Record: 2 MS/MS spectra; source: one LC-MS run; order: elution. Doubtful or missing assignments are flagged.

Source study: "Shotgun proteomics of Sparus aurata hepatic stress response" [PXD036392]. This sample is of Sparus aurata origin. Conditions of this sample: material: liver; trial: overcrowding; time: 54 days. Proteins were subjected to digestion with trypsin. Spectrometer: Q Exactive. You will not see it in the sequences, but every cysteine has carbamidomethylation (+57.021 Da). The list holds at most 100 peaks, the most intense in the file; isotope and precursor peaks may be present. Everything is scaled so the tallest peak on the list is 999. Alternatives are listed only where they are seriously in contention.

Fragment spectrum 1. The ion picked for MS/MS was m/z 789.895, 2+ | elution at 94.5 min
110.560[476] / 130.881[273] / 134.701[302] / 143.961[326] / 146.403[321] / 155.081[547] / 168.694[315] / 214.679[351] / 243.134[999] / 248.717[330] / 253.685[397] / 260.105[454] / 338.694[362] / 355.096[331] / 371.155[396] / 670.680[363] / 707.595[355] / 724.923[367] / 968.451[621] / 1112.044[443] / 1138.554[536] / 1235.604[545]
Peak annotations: 243.134 b_2, 968.451 y_8, 1235.604 y_11, 1138.554 y_10
Leading candidate: IETPGIMQFTNAEK (fairly high)

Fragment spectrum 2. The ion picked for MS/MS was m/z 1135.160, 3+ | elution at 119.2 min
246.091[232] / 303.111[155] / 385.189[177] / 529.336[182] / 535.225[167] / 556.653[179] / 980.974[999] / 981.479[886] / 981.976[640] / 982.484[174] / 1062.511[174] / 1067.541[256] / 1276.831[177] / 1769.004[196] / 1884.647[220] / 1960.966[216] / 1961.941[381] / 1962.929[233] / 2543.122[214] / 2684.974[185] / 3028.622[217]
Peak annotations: 980.974 y_19++, 981.479 y_19++ isotope, 981.976 y_19++ 2nd isotope, 1067.541 y_10, 246.091 b_2, 1960.966 y_19, 1062.511 y_20++, 982.484 y_19++ 3rd isotope, 303.111 b_3
Leading candidate: NMGM[Oxidation]SGENADAWYPPGHGDVYASFSNSGLLDK (low)